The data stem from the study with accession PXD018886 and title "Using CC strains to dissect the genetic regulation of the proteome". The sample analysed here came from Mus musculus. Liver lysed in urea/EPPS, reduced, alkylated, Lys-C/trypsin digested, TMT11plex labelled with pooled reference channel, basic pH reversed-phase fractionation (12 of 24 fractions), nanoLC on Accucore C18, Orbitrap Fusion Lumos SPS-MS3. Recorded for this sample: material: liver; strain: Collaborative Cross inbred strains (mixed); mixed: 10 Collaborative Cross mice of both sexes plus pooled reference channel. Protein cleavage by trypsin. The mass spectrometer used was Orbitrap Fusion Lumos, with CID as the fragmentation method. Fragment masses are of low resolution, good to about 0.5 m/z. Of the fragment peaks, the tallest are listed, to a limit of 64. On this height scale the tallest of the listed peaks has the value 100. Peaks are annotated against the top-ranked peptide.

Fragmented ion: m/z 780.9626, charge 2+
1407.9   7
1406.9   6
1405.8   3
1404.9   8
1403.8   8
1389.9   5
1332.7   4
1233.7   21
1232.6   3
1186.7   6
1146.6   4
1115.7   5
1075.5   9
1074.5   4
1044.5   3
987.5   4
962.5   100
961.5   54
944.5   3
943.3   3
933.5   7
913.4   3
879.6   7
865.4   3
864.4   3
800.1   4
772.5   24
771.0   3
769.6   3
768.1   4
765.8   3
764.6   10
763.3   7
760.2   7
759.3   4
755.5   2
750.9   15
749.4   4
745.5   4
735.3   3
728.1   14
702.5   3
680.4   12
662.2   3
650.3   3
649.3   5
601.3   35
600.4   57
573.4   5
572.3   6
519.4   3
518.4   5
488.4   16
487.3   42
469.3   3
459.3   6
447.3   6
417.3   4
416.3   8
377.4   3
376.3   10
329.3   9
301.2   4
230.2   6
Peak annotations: 301.2 = a1, 329.3 = b1, 376.3 = y1, 377.4 = y1 isotope, 416.3 = b2, 447.3 = y2, 459.3 = a3, 469.3 = b3-H2O, 487.3 = b3, 488.4 = b3 isotope, 518.4 = y3, 572.3 = a4, 600.4 = b4, 649.3 = y4, 650.3 = y4 isotope, 680.4 = b5-NH3, 763.3 = y5, 864.4 = y6, 961.5 = y7, 1232.6 = y10
Best candidate: [+229.1629]-VSAIPTNMAAK[+229.1629] (99%)
Modified residues: a TMT 6/10/11-plex tag on the N-terminus and a TMT 6/10/11-plex tag on K11 | Calculated monoisotopic mass: 1559.9111 Da | Error: -0.3 ppm | Cleavages seen: 10 of 10 | Species: Mus musculus